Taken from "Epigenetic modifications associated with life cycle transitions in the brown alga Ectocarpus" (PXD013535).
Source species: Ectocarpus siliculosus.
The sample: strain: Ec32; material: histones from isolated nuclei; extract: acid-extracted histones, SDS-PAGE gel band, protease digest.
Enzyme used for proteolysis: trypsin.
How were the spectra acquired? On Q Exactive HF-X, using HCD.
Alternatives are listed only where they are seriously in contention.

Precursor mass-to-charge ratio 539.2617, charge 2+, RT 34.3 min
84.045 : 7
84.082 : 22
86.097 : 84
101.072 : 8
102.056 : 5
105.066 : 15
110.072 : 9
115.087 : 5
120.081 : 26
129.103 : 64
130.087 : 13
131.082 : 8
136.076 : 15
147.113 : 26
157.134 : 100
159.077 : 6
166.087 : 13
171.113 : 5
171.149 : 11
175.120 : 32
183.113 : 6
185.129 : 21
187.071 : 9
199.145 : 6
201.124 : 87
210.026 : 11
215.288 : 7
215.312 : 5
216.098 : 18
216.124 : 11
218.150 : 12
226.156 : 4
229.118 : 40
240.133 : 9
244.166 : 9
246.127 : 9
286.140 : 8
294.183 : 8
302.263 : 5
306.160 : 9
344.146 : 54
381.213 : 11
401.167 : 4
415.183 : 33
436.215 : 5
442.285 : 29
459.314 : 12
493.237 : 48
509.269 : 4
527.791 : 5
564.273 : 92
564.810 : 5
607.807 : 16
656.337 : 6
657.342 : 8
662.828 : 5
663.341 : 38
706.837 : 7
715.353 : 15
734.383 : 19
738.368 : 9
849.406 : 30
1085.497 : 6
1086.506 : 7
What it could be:
1. DLDAVAGSSSR | secure
Elemental formula: C42H72N14O19; Precursor mass error: -0.9 ppm; Intensity explained: 49%; Taxon: Ectocarpus siliculosus
Assigned peaks:
| m/z | ion |
|---|---|
| 175.120 | y1 |
| 436.215 | y4 |
| 493.237 | y5 |
| 564.273 | y6 |
| 663.341 | y7 |
| 734.383 | y8 |
| 849.406 | y9 |
| 229.118 | b2 |
| 344.146 | b3 |
| 415.183 | b4 |
| 201.124 | a2 |
| 159.077 | int DA-CO |
| 171.113 | int AV |
| 187.071 | int DA |
| 216.098 | int AGS |
| 286.140 | int DAV |
| 86.097 | Imm-L/I |